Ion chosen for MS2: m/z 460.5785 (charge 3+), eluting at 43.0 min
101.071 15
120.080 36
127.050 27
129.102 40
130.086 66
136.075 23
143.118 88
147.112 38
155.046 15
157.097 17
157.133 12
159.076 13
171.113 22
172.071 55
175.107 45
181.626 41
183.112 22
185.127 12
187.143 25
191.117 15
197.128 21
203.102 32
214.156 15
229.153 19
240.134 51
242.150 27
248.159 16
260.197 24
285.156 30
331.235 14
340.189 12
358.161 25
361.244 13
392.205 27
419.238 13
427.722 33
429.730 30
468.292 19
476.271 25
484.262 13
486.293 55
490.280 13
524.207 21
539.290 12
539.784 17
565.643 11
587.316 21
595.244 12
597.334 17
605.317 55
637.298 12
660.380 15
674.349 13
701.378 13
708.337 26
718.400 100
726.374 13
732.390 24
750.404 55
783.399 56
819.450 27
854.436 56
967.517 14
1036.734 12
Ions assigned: 147.112: y1 | 260.197: y2 | 331.235: y3 | 468.292: y4 | 726.374: y6 | 392.205: y7 2+ | 854.436: y8 | 427.722: y8 2+ | 967.517: y9 | 484.262: y9 2+ | 172.071: b2 | 285.156: b3 | 597.334: b6 | 783.399: b8 | 129.102: y1-H2O | 130.086: y1-NH3 | 539.290: y10-H2O 2+ | 539.784: y10-NH3 2+ | 155.046: b2-NH3 | 242.150: LAG internal | 101.071: imm Q
Sequence: GNLQLAGEEHALK
Assignment confidence: almost certain
Modifications: none
Error: -4.9 ppm
Explained intensity: 34%
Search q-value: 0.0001
Termini: one end was not made by the enzyme
Order not shown by the fragments: G1-N2

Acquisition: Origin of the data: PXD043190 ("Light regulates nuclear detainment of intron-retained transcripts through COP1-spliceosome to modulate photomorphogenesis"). The biological material was derived from Arabidopsis thaliana. Enzyme: trypsin. MS/MS on Orbitrap Fusion, fragmentation by HCD.